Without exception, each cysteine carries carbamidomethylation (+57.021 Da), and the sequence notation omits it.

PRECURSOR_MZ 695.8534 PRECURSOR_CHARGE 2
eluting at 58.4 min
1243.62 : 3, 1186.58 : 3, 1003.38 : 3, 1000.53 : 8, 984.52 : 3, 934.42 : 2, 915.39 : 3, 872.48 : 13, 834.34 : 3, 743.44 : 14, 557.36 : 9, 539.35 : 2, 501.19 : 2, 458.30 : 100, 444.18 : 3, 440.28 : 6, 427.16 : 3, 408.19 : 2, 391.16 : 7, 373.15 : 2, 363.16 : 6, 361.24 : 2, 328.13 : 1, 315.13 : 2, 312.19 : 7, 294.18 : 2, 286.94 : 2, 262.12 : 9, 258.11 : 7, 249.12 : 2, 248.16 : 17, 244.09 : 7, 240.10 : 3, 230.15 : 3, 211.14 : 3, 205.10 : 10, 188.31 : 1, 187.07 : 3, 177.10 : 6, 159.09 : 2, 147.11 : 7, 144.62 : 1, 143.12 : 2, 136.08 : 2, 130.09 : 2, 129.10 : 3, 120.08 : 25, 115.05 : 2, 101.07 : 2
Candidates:
#1 FGGEQEWVPLTK	99%
Molecular formula: C65H95N15O19
Mass error: -0.4 ppm
Matched intensity: 89%
Neutral mass: 1389.692 Da
Marked peaks:
101.07: Imm-Q
115.05: internal GG
120.08: Imm-F
129.10: y1-H2O
130.09: y1-NH3
147.11: y1
159.09: Imm-W
177.10: a2
187.07: internal GE
205.10: b2
211.14: internal PL
230.15: y2-H2O
240.10: internal EQ-H2O
244.09: internal GGE
248.16: y2
258.11: internal EQ
262.12: b3
294.18: internal PLT-H2O
312.19: internal PLT
315.13: internal GEQ
361.24: y3
363.16: a4
373.15: b4-H2O
391.16: b4
440.28: y4-H2O
458.30: y4
539.35: y5-H2O
557.36: y5
743.44: y6
834.34: b7
872.48: y7
1000.53: y8
1243.62: y11

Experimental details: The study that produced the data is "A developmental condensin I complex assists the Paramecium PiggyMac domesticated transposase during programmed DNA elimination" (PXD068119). Taxonomy: Paramecium tetraurelia. The peptides come from proteins digested with trypsin. Instrument | timsTOF Pro 2.